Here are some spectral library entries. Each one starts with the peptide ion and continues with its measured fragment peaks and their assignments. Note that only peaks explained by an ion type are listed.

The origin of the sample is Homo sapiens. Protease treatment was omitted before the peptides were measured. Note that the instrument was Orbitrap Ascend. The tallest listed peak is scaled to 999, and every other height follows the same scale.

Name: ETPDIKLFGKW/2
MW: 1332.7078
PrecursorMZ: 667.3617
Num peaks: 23
120.0810 54 Imm-F
159.0919 36 Imm-W
203.1028 32 a2
205.0973 37 y1
213.0873 112 b2-H2O
231.0980 47 b2
326.1712 28 internal-PDI
333.1917 38 y2
390.2136 28 y3
425.1680 21 b4-H2O
446.2773 54 y7(2+)
454.2660 24 internal-PDIK
537.2830 27 y4
567.3500 27 internal-PDIKL
602.8402 22 y10(2+)
650.3637 36 y5
714.4167 33 internal-PDIKLF
778.4629 44 y6
891.5505 76 y7
1006.5684 56 y8
1085.6185 48 y9-H2O
1103.6250 999 y9
1111.6149 21 b10-H2O
Assignment confidence: 0.99

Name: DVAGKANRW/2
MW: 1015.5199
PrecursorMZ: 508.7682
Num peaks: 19
159.0921 23 Imm-W
186.1241 25 internal-GK
187.1080 217 a2
215.1028 47 b2
257.1608 12 internal-AGK
286.1402 16 b3
329.1787 12 y5-NH3(2+)
337.6908 19 y5(2+)
343.1629 13 b4
475.2425 25 y3
499.7634 17 precursor-H2O(2+)
546.2786 140 y4
674.3741 29 y5
731.3961 280 y6
785.4078 14 y7-NH3
802.4324 550 y7
812.4367 31 b8
901.5001 73 y8
1016.5284 999 precursor
Assignment confidence: 0.99

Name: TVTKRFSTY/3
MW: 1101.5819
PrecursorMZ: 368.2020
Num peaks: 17
120.0808 54 Imm-F
136.0758 719 Imm-Y
173.1286 999 a2
182.0814 303 y1
183.1129 22 b2-H2O
201.1236 57 b2
283.1288 46 y2
386.2507 23 internal-TKR
401.2163 23 y6(2+)
533.3207 21 internal-TKRF
673.3291 45 y5
792.4705 54 a7
801.4257 92 y6
820.4719 51 b7
884.4614 70 y7-H2O
902.4714 490 y7
1001.5419 80 y8
Assignment confidence: 0.99

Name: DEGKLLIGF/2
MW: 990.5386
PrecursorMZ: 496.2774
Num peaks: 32
120.0808 914 Imm-F
166.0864 887 y1
171.1129 33 internal-IG
186.1239 146 internal-GK
199.1808 100 internal-LL-CO
205.0971 43 y2-H2O
217.0821 728 a2
223.1079 999 y2
227.1757 75 internal-LL
245.0770 283 b2
299.2077 55 internal-GKL
302.0976 44 b3
336.1924 102 y3
340.2599 37 internal-LLI
355.2708 31 internal-KLL
412.1846 40 b4-H2O
412.2921 233 internal-GKLL
430.1940 101 b4
468.3541 64 internal-KLLI
515.2840 26 a5
525.2672 221 b5-H2O
543.2778 281 b5
628.3674 147 a6
638.3512 102 b6-H2O
656.3619 779 b6
690.4561 54 y6
741.4526 132 a7
747.4770 933 y7
751.4354 105 b7-H2O
769.4467 455 b7
808.4553 34 b8-H2O
826.4666 231 b8
Assignment confidence: 0.99